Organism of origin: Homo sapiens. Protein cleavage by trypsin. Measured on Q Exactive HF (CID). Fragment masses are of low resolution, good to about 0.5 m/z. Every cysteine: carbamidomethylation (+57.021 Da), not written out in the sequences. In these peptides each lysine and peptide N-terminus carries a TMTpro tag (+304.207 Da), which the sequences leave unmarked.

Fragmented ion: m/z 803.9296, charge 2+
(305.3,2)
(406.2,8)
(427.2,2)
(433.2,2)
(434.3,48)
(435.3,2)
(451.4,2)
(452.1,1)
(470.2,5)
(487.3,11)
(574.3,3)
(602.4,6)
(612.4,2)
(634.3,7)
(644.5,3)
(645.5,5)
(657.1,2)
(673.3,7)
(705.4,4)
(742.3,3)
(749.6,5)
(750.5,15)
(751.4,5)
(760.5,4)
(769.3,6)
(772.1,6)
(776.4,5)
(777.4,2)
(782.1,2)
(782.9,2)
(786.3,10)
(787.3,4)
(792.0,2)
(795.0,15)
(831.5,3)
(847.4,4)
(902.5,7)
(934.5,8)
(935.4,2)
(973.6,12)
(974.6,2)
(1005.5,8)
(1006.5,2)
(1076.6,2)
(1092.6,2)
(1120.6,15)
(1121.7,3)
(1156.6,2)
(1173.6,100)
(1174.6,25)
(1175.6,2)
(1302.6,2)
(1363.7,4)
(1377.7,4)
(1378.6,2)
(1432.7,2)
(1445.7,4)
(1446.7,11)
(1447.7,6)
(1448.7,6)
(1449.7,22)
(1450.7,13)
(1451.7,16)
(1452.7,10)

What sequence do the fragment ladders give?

Given a precursor m/z of 803.9296 and a charge of 2+, the neutral mass equals 1605.845 Da.

y series, reading in from the C-terminus, initial value water plus a proton (19.018):
y ion 487.3: +468.3 = a gap (residues unknown)
y ion 634.3: +147.0 = F
y ion 705.4: +71.1 = A
y ion 776.4: +71.0 = A
y ion 847.4: +71.0 = A
y ion 934.5: +87.1 = S
y ion 1005.5: +71.0 = A
y ion 1076.6: +71.1 = A
y ion 1173.6: +97.0 = P
The last y ion falls 433.3 short of MH+, which corresponds to E with the terminal +304.21

We read the b series from the N-terminus, starting from a proton (1.007):
b1 434.3: +433.3 = E with the terminal +304.21
b3 602.4: +168.1 = possibly A + P
b4 673.3: +70.9 = A
b5 760.5: +87.2 = S
b6 831.5: +71.0 = A
b7 902.5: +71.0 = A
b8 973.6: +71.1 = A
b9 1120.6: +147.0 = F
b ion 1432.7: +312.1 = a mass that would fit R + R
Beyond the last b ion, up to the whole peptide (MH+, less water): 156.1 = R

Putting the steps together: EPAASAAAF<312.1>R. This is not a full sequence.

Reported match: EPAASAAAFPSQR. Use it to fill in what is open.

312.1 Da is PSQ, whose residues add up to 312.143.
The whole peptide comes to 1605.844 Da, against 1605.845 measured.

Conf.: 0.99
Fragment matches: y12 = 1173.6; b1 = 434.3; y12 13C = 1174.6; parent-H2O^2 = 795.0; b9 = 1120.6; b8 = 973.6; y4 = 487.3; a1 = 406.2; y9 = 934.5; y10 = 1005.5; y5 = 634.3; b7 = 902.5; b4 = 673.3; b3 = 602.4; a4 = 645.5; y7 = 776.4; y4-NH3 = 470.2; y6 = 705.4; y8 = 847.4; b5 = 760.5; b6 = 831.5; b5-H2O = 742.3; b9 13C = 1121.7; a3 = 574.3; a9 = 1092.6; b1 13C = 435.3; y9 13C = 935.4; y11 = 1076.6; y12-NH3 = 1156.6; b12 = 1432.7; y10 13C = 1006.5; b8 13C = 974.6; y7 13C = 777.4